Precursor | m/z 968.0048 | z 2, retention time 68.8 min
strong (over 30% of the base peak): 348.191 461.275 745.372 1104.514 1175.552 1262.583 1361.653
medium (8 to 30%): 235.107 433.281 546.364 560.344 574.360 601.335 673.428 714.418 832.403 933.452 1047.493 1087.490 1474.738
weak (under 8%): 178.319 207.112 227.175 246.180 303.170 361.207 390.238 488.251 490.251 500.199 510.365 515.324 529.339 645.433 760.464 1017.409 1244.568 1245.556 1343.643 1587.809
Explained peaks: y2 = 246.180; y3 = 361.207; y4 = 490.251; y7 = 745.372; y8 = 832.403; y9 = 933.452; y10 = 1047.493; y11 = 1104.514; y12 = 1175.552; y13 = 1262.583; y14 = 1361.653; y15 = 1474.738; y16 = 1587.809; b2 = 235.107; b3 = 348.191; b4 = 461.275; b5 = 574.360; b6 = 673.428; b7 = 760.464; y11-NH3 = 1087.490; y13-H2O = 1244.568; y13-NH3 = 1245.556; y14-H2O = 1343.643; a2 = 207.112; a4 = 433.281; a5 = 546.364; a6 = 645.433; internal LL = 227.175; internal YLL = 390.238; internal PSAED = 500.199
Ranked matches:
#1 AYLLLVSAGNTSPSAEDVK (0.99)
Formula: C85H139N21O30 | Error: -2.4 ppm | Intensity explained: 89% | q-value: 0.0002 | Termini: one end was not made by the enzyme

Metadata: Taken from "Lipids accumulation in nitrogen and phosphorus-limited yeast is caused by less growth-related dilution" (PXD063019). Organisms in this study: Yarrowia lipolytica and Rhodotorula toruloides. Experimental condition: strain: IFO0880; material: cells; method: label-free data-dependent acquisition, Orbitrap Fusion Lumos. Peptides were generated by digestion with trypsin. Fragmentation technique: HCD.